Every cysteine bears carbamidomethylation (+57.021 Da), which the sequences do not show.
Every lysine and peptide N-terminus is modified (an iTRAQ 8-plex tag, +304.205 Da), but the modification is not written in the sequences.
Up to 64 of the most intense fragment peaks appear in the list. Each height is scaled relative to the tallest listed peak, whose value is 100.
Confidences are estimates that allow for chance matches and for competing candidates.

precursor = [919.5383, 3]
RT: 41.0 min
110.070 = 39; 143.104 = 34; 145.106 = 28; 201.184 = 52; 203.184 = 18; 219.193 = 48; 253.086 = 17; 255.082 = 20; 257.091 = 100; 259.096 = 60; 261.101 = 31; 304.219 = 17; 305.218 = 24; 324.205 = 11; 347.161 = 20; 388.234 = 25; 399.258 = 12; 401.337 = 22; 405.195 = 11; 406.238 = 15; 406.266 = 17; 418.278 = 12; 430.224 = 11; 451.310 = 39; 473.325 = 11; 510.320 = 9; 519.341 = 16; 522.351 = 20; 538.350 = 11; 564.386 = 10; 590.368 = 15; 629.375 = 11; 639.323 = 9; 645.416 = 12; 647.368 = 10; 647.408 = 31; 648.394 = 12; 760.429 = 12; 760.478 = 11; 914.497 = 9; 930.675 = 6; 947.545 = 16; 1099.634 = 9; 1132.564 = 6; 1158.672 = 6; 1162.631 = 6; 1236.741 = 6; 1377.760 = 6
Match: TLQLVALDADTINHPAQLSK
Reliability: 0.90
Modifications: only the fixed ones | Matched intensity: 17% | Bond coverage: 6 of 19 | From protein: Voltage-dependent L-type calcium channel subunit beta-1 (Cacnb1, P54283) | Position in protein: 315-334
Assigned peaks:
110.070 = 39 imm H; 143.104 = 34 n/a; 145.106 = 28 n/a; 201.184 = 52 n/a; 203.184 = 18 n/a; 219.193 = 48 n/a; 253.086 = 17 n/a; 255.082 = 20 n/a; 257.091 = 100 n/a; 259.096 = 60 n/a; 261.101 = 31 n/a; 304.219 = 17 n/a; 305.218 = 24 n/a; 324.205 = 11 n/a; 347.161 = 20 n/a; 388.234 = 25 n/a; 399.258 = 12 n/a; 401.337 = 22 n/a; 405.195 = 11 n/a; 406.238 = 15 n/a; 406.266 = 17 b1; 418.278 = 12 n/a; 430.224 = 11 n/a; 451.310 = 39 y1; 473.325 = 11 n/a; 510.320 = 9 n/a; 519.341 = 16 b2; 522.351 = 20 n/a; 538.350 = 11 y2; 564.386 = 10 n/a; 590.368 = 15 n/a; 629.375 = 11 n/a; 639.323 = 9 n/a; 645.416 = 12 n/a; 647.368 = 10 n/a; 647.408 = 31 b3; 648.394 = 12 n/a; 760.429 = 12 n/a; 760.478 = 11 b4; 914.497 = 9 n/a; 930.675 = 6 n/a; 947.545 = 16 n/a; 1099.634 = 9 n/a; 1132.564 = 6 n/a; 1158.672 = 6 n/a; 1162.631 = 6 n/a; 1236.741 = 6 n/a; 1377.760 = 6 n/a

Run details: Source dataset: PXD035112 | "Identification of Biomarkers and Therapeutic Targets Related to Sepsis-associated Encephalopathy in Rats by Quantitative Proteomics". The biological source of the sample is Rattus norvegicus. The study looks for brain proteins altered in sepsis-associated encephalopathy in a rat model. Rats got cecal ligation and puncture (CLP) or sham surgery, whole brains were taken 24 h later, and pooled brain lysates from both groups were compared by isobaric-labelled quantitative proteomics. Conditions of this sample: strain: Sprague-Dawley; material: whole brain tissue; time: 24 h after surgery; mixed groups: cecal ligation and puncture sepsis and sham surgery. Digestion enzyme: trypsin. Tandem mass spectra were obtained on TripleTOF 5600.